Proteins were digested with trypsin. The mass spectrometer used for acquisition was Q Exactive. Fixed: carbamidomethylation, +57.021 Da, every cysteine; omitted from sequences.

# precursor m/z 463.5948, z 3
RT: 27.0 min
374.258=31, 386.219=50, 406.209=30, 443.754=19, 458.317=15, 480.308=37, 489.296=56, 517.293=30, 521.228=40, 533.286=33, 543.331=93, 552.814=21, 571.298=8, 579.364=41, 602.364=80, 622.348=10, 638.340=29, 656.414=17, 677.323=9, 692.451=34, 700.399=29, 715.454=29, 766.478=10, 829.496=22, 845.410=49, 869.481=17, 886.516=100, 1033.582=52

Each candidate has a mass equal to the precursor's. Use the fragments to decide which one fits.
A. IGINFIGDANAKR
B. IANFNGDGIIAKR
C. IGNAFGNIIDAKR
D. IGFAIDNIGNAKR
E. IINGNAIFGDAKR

The answer is IGNAFGNIIDAKR, option C.

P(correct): 99%
What each peak is:
886.516 y_8
602.364 y_5
1033.582 y_9
374.258 y_3
517.293 y_9²⁺
638.340 y_12²⁺
715.454 y_6
829.496 y_7
552.814 y_10²⁺
443.754 y_8²⁺
869.481 y_8-NH3